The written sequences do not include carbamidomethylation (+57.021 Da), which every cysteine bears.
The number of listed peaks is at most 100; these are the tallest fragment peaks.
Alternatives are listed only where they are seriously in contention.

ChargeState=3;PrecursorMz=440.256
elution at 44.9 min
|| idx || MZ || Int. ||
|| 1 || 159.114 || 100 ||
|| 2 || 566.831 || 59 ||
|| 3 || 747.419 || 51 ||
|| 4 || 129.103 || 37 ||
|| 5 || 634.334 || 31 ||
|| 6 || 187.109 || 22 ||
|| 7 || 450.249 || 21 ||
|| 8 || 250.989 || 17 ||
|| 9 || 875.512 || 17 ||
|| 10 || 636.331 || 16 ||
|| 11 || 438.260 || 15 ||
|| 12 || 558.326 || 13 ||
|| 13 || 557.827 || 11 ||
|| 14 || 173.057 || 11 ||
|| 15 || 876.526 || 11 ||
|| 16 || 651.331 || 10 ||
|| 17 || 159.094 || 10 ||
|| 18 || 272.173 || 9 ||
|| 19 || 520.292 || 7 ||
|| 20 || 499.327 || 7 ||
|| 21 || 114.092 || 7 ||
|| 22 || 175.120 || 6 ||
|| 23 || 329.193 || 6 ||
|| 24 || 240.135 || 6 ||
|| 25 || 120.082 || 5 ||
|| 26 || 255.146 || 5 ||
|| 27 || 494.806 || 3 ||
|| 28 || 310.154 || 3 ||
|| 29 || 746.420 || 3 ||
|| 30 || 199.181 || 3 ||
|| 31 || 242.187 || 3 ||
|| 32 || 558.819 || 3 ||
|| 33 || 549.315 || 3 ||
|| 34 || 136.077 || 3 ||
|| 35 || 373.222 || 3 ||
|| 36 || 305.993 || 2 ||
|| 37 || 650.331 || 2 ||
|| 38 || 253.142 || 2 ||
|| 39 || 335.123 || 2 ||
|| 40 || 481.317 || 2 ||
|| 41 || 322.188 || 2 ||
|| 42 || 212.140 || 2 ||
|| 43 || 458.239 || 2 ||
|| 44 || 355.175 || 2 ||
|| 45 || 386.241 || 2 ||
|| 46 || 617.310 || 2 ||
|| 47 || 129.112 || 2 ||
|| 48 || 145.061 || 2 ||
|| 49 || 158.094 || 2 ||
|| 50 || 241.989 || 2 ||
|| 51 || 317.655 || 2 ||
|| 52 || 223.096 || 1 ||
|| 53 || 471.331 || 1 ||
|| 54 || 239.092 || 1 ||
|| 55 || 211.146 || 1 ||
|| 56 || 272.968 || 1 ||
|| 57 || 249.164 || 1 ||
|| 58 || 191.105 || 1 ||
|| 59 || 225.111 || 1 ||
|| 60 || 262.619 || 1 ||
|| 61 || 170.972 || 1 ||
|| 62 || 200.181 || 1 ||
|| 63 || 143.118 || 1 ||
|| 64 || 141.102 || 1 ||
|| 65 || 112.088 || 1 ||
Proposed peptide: SVGSIKINFTPR (prob. 99%)
Elemental formula: C59H99N17O17
Bonds covered: 9 of 11
Taxon: Homo sapiens
Neutral mass: 1317.746 Da
Residues whose order the peaks leave open: S1-V2, G3-S4
Fragment matches: a2 159.114 | y10++ 566.831 | y6 747.419 | y5 634.334 | b2 187.109 | y7 875.512 | y7++ 438.260 | y10-H2O++ 13C 558.326 | y10-H2O++ 557.827 | y2 272.173 | y4 520.292 | y1 175.120 | Imm-F 120.082 | y2-NH3 255.146 | y8++ 494.806 | internal IK 242.187 | y3 373.222 | internal GSIK 386.241 | y5-NH3 617.310 | internal GS 145.061 | y1-NH3 158.094 | Imm-R-NH3 112.088

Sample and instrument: The sample was obtained from Homo sapiens. Digestion enzyme: trypsin. The peptide ions were fragmented by HCD.